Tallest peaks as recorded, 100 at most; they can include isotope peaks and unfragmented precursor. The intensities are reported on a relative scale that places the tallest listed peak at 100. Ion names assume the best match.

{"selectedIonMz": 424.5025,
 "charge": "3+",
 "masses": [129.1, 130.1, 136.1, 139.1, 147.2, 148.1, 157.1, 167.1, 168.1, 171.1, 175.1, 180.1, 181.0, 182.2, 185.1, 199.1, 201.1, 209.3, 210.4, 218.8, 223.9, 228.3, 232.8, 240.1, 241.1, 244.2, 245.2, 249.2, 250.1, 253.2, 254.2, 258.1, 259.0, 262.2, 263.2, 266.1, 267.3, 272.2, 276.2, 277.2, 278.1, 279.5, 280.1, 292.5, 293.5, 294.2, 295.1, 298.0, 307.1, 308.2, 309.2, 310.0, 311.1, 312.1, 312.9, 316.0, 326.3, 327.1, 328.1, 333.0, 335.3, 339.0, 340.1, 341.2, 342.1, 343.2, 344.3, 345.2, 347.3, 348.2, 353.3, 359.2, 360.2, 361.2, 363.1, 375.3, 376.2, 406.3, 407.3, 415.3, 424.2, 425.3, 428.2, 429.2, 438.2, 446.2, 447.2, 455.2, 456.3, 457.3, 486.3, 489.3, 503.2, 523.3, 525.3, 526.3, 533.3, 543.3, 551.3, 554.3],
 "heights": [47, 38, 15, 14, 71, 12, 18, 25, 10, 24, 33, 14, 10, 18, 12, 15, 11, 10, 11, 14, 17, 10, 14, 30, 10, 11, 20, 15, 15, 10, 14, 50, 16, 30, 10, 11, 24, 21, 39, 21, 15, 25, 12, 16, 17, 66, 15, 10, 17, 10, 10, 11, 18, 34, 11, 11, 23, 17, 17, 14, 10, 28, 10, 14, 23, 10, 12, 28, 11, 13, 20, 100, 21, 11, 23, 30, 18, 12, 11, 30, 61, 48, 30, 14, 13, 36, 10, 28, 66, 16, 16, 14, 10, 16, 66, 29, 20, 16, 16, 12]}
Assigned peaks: 175.1 (y1), 262.2 (y2), 359.2 (y3), 446.2 (y4), 543.3 (y5), 406.3 (y7++), 294.2 (b2), 129.1 (a1), 276.2 (b2-H2O or b6+++), 360.2 (y3 iso1), 447.2 (y4 iso1)
ID: RHS(ph)TS(ph)PSPSR, probability 65% or RHST(ph)S(ph)PSPSR, probability 15% or RHS(ph)TSPS(ph)PSR, probability 5% or RHSTS(ph)PS(ph)PSR, probability 5%
Protein match: U2 snRNP-associated SURP motif-containing protein (U2surp, Q6NV83)
Location: 928-937
Organism: Mus musculus
Precursor neutral mass: 1270.486 Da

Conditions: Origin (species): Mus musculus. Acquisition instrument: Orbitrap Fusion Lumos. The fragment scans are low resolution (about ±0.5 m/z).